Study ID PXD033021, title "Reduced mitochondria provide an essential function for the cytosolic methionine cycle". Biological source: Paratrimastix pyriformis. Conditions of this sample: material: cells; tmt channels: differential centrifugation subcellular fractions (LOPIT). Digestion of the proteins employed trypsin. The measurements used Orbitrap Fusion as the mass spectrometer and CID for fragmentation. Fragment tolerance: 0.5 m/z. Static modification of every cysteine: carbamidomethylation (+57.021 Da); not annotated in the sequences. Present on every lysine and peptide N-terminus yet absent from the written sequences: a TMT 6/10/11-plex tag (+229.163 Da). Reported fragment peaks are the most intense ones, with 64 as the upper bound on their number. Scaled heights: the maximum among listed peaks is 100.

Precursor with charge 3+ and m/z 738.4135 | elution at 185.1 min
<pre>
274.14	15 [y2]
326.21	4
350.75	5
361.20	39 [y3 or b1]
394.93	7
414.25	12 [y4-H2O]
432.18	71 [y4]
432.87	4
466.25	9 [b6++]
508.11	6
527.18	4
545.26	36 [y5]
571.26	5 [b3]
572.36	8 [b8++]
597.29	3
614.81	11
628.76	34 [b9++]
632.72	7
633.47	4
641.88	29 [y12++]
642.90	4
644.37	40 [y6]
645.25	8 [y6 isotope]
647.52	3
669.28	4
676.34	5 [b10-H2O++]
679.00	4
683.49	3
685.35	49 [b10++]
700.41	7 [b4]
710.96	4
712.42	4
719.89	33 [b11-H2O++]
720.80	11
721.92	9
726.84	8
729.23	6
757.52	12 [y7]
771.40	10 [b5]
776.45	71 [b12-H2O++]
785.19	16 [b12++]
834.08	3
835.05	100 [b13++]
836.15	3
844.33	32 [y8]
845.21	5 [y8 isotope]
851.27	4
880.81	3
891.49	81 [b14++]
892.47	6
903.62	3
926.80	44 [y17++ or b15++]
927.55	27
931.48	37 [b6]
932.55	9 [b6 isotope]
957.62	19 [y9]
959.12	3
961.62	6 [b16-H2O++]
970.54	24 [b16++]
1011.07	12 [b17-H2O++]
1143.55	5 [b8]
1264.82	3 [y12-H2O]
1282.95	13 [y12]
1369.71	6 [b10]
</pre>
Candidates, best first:
1. MPLEACPDLLSLVLASVR | 0.99
Modifications: only the fixed ones; Theoretical neutral mass: 2212.2162 Da; Explained intensity: 85%; Cleavages seen: 12 of 17; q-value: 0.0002; Order not fixed by the main ion series: M1-L3, P7-D8, A15-S16, V17-R18